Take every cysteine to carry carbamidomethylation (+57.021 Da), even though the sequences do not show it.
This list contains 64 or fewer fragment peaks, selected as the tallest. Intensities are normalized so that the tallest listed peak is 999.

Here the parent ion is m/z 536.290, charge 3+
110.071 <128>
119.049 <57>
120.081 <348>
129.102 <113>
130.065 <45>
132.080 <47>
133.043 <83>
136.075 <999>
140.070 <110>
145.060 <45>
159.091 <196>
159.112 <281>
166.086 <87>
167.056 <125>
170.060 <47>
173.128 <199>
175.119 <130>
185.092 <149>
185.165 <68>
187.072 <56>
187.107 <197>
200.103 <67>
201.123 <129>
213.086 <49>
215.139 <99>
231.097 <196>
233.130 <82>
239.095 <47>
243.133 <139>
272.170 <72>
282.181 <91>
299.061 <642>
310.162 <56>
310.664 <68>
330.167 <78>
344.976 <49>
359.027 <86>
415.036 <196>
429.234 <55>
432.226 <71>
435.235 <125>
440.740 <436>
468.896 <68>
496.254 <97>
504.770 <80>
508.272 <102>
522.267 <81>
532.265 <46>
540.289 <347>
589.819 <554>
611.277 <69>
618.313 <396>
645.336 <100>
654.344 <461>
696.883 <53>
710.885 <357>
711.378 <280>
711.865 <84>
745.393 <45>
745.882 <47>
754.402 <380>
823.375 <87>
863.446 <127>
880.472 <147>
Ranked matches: {"VSLEVAQPGPSNRPR": "90%"}
Elemental formula: C68H115N23O22
Bond coverage: 9 of 14
Protein match: Basement membrane-specific heparan sulfate proteoglycan core protein (HSPG2, P98160)
Residues: 1509-1523
Organism: Homo sapiens
Order taken from the database: P8-R13
Peak annotations: 175.119 = y1 | 272.170 = y2 | 880.472 = y8 | 440.740 = y8 2+ | 504.770 = y9 2+ | 540.289 = y10 2+ | 589.819 = y11 2+ | 654.344 = y12 2+ | 710.885 = y13 2+ | 754.402 = y14 2+ | 187.107 = b2 | 429.234 = b4 | 432.226 = y8-NH3 2+ | 496.254 = y9-NH3 2+ | 645.336 = y12-H2O 2+ | 745.393 = y14-H2O 2+ | 745.882 = y14-NH3 2+ | 282.181 = b3-H2O | 159.112 = a2 | 330.167 = internal SLE

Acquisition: Organism of origin: Homo sapiens. Sample conditions: material: urine; clinical group: healthy; extract: protein fraction (ultrafiltration retentate, digested); fraction: fraction 6; method: LC-MS/MS, Q Exactive. Fragmented by HCD.